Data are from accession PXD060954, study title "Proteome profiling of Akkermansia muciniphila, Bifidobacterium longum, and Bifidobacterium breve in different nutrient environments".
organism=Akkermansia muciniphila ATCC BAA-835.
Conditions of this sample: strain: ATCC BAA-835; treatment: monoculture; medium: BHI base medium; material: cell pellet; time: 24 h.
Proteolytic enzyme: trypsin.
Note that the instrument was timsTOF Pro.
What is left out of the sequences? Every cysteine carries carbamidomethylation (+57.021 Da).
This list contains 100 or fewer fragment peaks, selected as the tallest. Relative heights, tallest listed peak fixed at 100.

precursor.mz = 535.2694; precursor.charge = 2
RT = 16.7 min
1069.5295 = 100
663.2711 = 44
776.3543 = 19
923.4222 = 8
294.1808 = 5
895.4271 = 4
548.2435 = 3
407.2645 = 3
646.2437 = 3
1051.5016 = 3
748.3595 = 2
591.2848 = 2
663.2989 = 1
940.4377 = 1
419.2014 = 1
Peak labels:
y2 +FK	294.1808
y3 +I	407.2645
b3 +RDF	419.2014
b4 +E	548.2435
b5 +D	663.2711
b6 +I	776.3543
b7 +F	923.4222
b5-NH3	646.2437
a6	748.3595
a7	895.4271
parent	1069.5295
Best hit: RDFEDIFK
Probability: 0.99
Lower-ranked matches: none in contention
Chemical formula: C49H72N12O15
Precursor error: +0.2 ppm
Matched intensity: 96%
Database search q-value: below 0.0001
From protein: Nucleotidyl transferase domain-containing protein (Amuc_0031, B2UL89)
Location: 43-50
Species: Akkermansia muciniphila
Measured neutral mass: 1068.524 Da